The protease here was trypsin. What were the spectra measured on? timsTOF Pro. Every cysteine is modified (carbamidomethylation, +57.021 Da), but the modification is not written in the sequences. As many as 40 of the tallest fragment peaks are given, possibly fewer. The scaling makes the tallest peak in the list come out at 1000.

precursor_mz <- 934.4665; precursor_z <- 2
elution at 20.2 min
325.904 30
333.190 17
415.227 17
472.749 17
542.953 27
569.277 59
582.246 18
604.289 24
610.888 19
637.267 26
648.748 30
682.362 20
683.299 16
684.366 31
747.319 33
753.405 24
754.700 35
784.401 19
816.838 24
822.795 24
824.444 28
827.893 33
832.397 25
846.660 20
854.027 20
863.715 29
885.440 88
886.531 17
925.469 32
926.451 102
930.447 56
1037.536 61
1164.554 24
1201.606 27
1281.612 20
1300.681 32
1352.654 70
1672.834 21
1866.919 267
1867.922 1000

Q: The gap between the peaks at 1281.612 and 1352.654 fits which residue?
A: The residue matching the gap of 71.042 is alanine (A), residue mass 71.037.

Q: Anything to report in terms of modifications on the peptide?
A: None.

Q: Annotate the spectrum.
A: 415.23 = b4, 569.28 = y5, 682.36 = y6, 753.41 = y7, 824.44 = y8, 827.89 = y16-NH3(2+), 925.47 = precursor-H2O(2+), 930.45 = b9, 1037.54 = y10, 1281.61 = y12, 1352.65 = y13, 1867.92 = precursor

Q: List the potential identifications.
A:
- VPFATADEVNAAIDAAHR, 99%

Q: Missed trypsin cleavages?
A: No missed cleavages.

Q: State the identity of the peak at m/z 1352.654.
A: m/z 1352.654 is identified as y13, representing the last 13 residues (ADEVNAAIDAAHR), charge 1+.